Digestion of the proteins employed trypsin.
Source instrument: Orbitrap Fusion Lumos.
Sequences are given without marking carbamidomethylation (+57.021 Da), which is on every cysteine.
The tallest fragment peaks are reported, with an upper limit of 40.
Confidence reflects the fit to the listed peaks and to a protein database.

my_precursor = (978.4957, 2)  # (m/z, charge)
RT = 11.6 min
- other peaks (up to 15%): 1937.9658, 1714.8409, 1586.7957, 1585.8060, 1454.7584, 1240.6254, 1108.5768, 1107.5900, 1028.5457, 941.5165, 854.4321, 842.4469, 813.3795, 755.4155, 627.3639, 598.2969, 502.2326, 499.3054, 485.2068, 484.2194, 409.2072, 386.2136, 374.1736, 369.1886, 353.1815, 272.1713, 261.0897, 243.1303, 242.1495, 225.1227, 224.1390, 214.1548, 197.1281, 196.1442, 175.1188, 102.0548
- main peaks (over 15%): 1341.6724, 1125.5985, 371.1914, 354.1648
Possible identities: {"QLEMLTDPSVSQQINPR": 0.99}
Theoretical neutral mass: 1954.9782 Da
Mass error: -0.7 ppm
Explained intensity: 90%
Residues whose order the peaks leave open: Q1-L2, Q12-I14
Ions assigned:
ion	m/z
y1	175.1188
y2	272.1713
y3	386.2136
y6	755.4155
y7	842.4469
y8	941.5165
y9	1028.5457
y10	1125.5985
y11	1240.6254
y12	1341.6724
y13	1454.7584
y14	1585.8060
y15	1714.8409
b2	242.1495
b3	371.1914
b4	502.2326
y3-NH3	369.1886
y10-H2O	1107.5900
y10-NH3	1108.5768
b2-H2O	224.1390
b2-NH3	225.1227
b3-H2O	353.1815
b3-NH3	354.1648
b4-H2O	484.2194
b4-NH3	485.2068
b7-H2O	813.3795
a2	214.1548
EM internal	261.0897
LEM internal	374.1736
immonium E	102.0548